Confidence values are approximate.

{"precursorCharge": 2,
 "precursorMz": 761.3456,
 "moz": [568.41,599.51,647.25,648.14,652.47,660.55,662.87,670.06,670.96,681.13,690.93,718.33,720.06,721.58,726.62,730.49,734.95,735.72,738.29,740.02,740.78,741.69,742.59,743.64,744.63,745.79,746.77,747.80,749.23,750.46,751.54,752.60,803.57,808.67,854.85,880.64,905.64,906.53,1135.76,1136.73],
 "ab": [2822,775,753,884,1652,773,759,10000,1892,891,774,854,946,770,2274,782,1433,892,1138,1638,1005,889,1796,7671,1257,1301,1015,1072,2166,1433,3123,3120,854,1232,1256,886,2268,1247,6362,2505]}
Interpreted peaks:
652.47 y5
751.54 y6
808.67 y7
1135.76 y10
568.41 y10++
599.51 b6
905.64 y8-H2O
906.53 y8-H2O 13C
1136.73 y10 13C
Top hit: LDGTPDDGVFDQSR (0.90)
Mods: none
Molecular formula: C63H96N18O26
Precursor mass error: +1.5 ppm
Bond coverage: 5 of 13
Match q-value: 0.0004
Species: Selaginella moellendorffii

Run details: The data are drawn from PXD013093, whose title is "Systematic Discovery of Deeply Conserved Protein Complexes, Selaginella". The sample originates from Selaginella moellendorffii. Experimental condition: run type: fraction series; material: green tissue; extract: native protein extract, size exclusion chromatography; fraction: SEC fraction 30. Peptides were generated by digestion with trypsin. Note that the instrument was Orbitrap Fusion Lumos. Expect fragment mass errors of up to 0.5 m/z.